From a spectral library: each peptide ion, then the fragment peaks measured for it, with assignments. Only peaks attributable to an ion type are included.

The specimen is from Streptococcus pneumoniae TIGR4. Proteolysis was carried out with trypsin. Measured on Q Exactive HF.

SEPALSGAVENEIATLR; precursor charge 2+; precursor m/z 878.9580
• 141.10 33 (internal PA-CO)
• 169.10 82 (internal PA)
• 189.09 10 (a2)
• 282.18 27 (internal PAL)
• 288.20 15 (y2)
• 314.13 13 (b3)
• 389.25 19 (y3)
• 460.28 10 (y4)
• 573.38 11 (y5)
• 816.46 22 (y7)
• 945.50 43 (y8)
• 1044.56 41 (y9)
• 1115.60 16 (y10)
• 1172.62 60 (y11)
• 1259.65 100 (y12)
• 1372.76 37 (y13)
Match probability: 99%

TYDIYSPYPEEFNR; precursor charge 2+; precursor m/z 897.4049
• 136.08 29 (immonium Y)
• 175.12 9 (y1)
• 229.12 5 (internal DI)
• 237.12 84 (a2)
• 251.10 6 (internal YS)
• 265.12 38 (b2)
• 279.10 16 (internal YD)
• 356.14 6 (internal PEE)
• 362.14 7 (b3-H2O)
• 380.14 100 (b3)
• 392.18 6 (internal YDI)
• 436.23 10 (y3)
• 465.23 11 (a4)
• 475.22 5 (b4-H2O)
• 493.23 4 (b4)
• 565.26 15 (y4)
• 774.33 9 (y6-NH3)
• 791.37 38 (y6)
• 954.42 6 (y7)
• 1034.44 6 (y8-NH3)
• 1051.48 87 (y8)
• 1138.52 56 (y9)
• 1301.58 45 (y10)
• 1414.66 6 (y11)
• 1529.67 9 (y12)
Match probability: 99%

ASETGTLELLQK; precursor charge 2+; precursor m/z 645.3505
• 102.06 100 (immonium E)
• 131.08 66 (a2)
• 141.07 70 (b2-H2O)
• 147.11 49 (y1)
• 189.09 25 (internal SE-CO)
• 199.07 40 (internal SE-H2O)
• 213.09 31 (internal ET-H2O)
• 217.08 35 (internal SE)
• 231.10 21 (internal ET)
• 243.13 33 (internal LE)
• 257.16 38 (y2-H2O)
• 258.15 60 (y2-NH3)
• 270.11 73 (b3-H2O)
• 275.17 49 (y2)
• 356.22 24 (internal LEL)
• 371.15 24 (b4-H2O)
• 388.26 62 (y3)
• 501.34 69 (y4)
• 630.38 52 (y5)
• 743.47 40 (y6)
• 844.51 30 (y7)
• 901.53 66 (y8)
• 1002.57 45 (y9)
Match probability: 99%

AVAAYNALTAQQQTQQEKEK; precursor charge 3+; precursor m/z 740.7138
• 171.11 100 (b2)
• 186.09 12 (internal NA)
• 242.15 70 (b3)
• 257.12 11 (internal QQ)
• 258.15 10 (y2-H2O)
• 276.15 13 (y2)
• 278.11 27 (internal YN)
• 306.14 10 (internal AAY)
• 313.18 18 (b4)
• 349.15 35 (internal AYN)
• 404.26 18 (y3)
• 533.28 20 (y4)
• 723.86 12 (y12^2+)
• 724.37 14 (y12^2+ iso1)
• 772.38 13 (y6-NH3)
• 789.42 11 (y6)
• 890.44 31 (y7)
• 1001.47 12 (y8-NH3)
• 1018.50 13 (y8)
• 1129.56 18 (y9-NH3)
• 1146.59 17 (y9)
• 1257.61 18 (y10-NH3)
• 1345.65 32 (y11)
• 1446.69 44 (y12)
• 1559.79 11 (b15)
Match probability: 99%